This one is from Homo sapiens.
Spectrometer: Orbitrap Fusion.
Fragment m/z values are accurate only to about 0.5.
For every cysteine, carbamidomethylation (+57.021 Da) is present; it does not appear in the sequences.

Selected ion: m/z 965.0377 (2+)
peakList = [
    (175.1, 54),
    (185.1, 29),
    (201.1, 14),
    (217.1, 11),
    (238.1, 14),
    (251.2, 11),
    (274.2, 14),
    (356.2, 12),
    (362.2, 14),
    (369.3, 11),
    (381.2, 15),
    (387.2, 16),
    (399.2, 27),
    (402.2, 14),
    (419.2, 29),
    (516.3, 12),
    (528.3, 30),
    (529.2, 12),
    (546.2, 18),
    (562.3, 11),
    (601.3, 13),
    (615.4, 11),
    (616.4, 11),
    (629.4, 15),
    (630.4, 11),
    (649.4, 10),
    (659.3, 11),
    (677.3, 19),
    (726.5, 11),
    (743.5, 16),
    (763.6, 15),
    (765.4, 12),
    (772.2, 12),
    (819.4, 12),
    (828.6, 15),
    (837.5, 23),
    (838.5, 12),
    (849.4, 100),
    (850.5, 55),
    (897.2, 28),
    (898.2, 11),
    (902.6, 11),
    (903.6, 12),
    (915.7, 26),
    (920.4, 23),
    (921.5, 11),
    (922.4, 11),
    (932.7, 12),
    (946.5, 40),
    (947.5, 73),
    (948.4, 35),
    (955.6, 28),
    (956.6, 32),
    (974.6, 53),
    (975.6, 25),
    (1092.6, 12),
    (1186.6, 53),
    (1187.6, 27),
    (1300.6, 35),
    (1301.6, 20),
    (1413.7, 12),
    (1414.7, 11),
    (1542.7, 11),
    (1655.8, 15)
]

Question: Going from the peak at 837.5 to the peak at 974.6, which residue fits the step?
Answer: Gap 137.1: histidine (H), residue mass 137.1.

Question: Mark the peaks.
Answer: 185.1 = y(1), 274.2 = b(2), 369.3 = b(3)-H2O, 381.2 = y(3)-H2O, 387.2 = b(3), 399.2 = y(3), 516.3 = b(4), 528.3 = y(4), 529.2 = y(4) M+1, 601.3 = a(5), 629.4 = b(5), 726.5 = b(6)-NH3, 743.5 = b(6), 772.2 = y(13) 2+, 828.6 = y(14) 2+, 837.5 = y(7), 838.5 = y(7) M+1, 897.2 = y(15) 2+, 955.6 = b(8), 974.6 = y(8), 975.6 = y(8) M+1, 1092.6 = b(9), 1186.6 = y(10), 1187.6 = y(10) M+1, 1300.6 = y(11), 1301.6 = y(11) M+1, 1413.7 = y(12), 1414.7 = y(12) M+1, 1542.7 = y(13), 1655.8 = y(14)

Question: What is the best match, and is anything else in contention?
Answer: K[Label:13C(6)15N(2)]HLEINPDHPIVETLR[Label:13C(6)15N(4)], very high

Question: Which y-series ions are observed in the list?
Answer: y1, y3, y4, y7, y8, y10, y11, y12, y13, y14 and y15.

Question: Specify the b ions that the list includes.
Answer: b2, b3, b4, b5, b6, b8 and b9.

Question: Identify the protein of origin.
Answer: Heat shock protein HSP 90-beta (HSP90AB1, P08238), residues 624 to 639.